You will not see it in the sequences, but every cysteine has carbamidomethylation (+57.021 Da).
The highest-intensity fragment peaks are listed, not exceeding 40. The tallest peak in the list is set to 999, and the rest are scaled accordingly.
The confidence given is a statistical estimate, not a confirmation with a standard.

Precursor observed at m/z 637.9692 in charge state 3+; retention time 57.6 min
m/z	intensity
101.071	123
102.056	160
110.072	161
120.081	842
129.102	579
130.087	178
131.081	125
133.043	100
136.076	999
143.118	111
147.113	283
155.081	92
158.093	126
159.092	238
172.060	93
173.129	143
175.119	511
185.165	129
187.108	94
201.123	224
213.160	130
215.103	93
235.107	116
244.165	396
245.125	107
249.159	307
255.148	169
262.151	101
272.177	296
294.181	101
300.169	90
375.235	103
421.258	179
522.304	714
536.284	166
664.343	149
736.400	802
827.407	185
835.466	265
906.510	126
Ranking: {"WLSDECTNAVVN(deam)FLSR": "almost certain, 99%"}
Formula: C83H126N22O28S
Calculated mass: 1910.8833 Da
Mass error: +1.3 ppm
Bond coverage: 8 of 15
Source protein: Enoyl-CoA delta isomerase 2 (ECI2, O75521)
Protein positions: 375-390
Measured neutral mass: 1910.886 Da
Order taken from the database: W1-L2, S3-N8, V11-N12
Labelled peaks:
| m/z | ion |
|---|---|
| 102.056 | immonium E |
| 120.081 | immonium F |
| 133.043 | immonium C(cam) |
| 158.093 | y1-NH3+ |
| 159.092 | immonium W |
| 173.129 | internal-LS-CO |
| 175.119 | y1+ |
| 187.108 | internal-VN(deam)-CO |
| 201.123 | internal-LS |
| 215.103 | internal-VN(deam) |
| 245.125 | y2-NH3+ |
| 262.151 | y2+ |
| 272.177 | a2+ |
| 300.169 | b2+ |
| 375.235 | y3+ |
| 522.304 | y4+ |
| 736.400 | y6+ |
| 835.466 | y7+ |
| 906.510 | y8+ |

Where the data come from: Sample species: Homo sapiens. Experimental condition: material: ejaculated spermatozoa. The digesting enzyme was trypsin. Fragmentation technique: HCD.